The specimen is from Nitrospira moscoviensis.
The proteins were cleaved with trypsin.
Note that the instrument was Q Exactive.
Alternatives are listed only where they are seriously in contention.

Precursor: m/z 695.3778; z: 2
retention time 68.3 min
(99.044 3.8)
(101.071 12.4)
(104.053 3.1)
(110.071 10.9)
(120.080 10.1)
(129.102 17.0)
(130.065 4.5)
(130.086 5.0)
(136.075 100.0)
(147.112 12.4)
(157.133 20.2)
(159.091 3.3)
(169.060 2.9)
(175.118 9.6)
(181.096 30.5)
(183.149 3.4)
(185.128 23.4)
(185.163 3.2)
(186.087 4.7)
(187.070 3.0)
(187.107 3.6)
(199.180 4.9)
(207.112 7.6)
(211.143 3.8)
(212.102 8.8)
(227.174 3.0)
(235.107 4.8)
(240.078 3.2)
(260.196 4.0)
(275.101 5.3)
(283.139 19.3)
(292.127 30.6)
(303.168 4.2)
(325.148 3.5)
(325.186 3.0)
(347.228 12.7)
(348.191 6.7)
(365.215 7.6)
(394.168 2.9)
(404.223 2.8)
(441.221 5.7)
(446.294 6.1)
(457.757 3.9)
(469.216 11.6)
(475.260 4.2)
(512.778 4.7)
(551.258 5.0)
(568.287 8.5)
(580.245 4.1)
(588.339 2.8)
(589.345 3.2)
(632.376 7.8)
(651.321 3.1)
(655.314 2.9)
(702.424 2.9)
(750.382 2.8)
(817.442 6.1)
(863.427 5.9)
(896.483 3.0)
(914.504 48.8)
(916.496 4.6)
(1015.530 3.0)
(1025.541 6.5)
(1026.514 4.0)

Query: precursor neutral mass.
The value is 1388.741 Da, the product of (m/z − 1.00728) and 2.

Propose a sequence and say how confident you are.
LAYQPGQWVSLK - secure, 99%

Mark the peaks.
101.07 is imm Q, 129.10 is y1-H2O, 130.09 is y1-NH3, 136.08 is imm Y, 147.11 is y1, 157.13 is a2, 159.09 is imm W, 185.13 is b2, 186.09 is GQ internal, 187.11 is VS internal, 207.11 is AY-CO internal, 235.11 is AY internal, 260.20 is y2, 283.14 is QPG internal, 292.13 is YQ internal, 347.23 is y3, 348.19 is b3, 446.29 is y4, 457.76 is y8²⁺, 469.22 is PGQW internal, 512.78 is y9-H2O²⁺, 568.29 is PGQWV internal, 632.38 is y5, 655.31 is PGQWVS internal, 914.50 is y8

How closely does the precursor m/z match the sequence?
Calculation gives m/z 695.3799, hence an error of -3.0 ppm.

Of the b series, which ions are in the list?
b2 and b3.

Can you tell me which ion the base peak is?
m/z 136.075: imm Y, the immonium ion of tyrosine.